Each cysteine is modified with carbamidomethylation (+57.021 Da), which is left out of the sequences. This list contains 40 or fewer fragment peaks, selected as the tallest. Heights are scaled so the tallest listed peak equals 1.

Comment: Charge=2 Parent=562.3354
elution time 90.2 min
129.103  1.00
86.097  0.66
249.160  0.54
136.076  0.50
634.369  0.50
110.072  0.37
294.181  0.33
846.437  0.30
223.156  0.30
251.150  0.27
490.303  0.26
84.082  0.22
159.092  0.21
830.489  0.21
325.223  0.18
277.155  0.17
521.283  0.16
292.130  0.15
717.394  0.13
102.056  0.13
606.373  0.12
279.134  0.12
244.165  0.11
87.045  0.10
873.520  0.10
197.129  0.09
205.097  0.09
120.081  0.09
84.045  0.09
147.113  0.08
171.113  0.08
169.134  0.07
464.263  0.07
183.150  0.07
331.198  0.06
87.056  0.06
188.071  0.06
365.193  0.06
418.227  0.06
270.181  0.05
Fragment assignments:
y2+ +KF 294.18
y4+ +PV 490.30
y8+ 873.52
b2+ +HI 251.15
b3+ +N 365.19
b4+ +V 464.26
b5+ +G 521.28
b6+ +I 634.37
b8+ +PV 830.49
y2-NH3+ 277.16
a2+ 223.16
a6+ 606.37
internal-PV-CO 169.13
internal-GI 171.11
internal-PV 197.13
internal-VGI 270.18
internal-PVK 325.22
Imm-K-NH3 84.08
Imm-L/I 86.10
Imm-N 87.06
Imm-H 110.07
Imm-F 120.08
Peptide candidates:
* HINVGIPVKF: secure
Chemical formula: C54H86N14O12
Matched intensity: 54%
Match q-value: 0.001
Protein: 5'-3' exoribonuclease 1 (XRN1, P22147)
Position in protein: 1014-1023
Neutral mass: 1122.656 Da
Termini: one end was not made by the enzyme

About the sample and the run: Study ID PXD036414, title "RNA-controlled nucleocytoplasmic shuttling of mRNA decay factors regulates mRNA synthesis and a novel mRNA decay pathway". Organism(s): Saccharomyces cerevisiae. Recorded for this sample: treatment: anti-FLAG pull-down (bait Xrn1-FLAG); extract: SDS-PAGE in-gel tryptic digest. The proteins were cleaved with trypsin. Instrument: Q Exactive; fragmentation: HCD.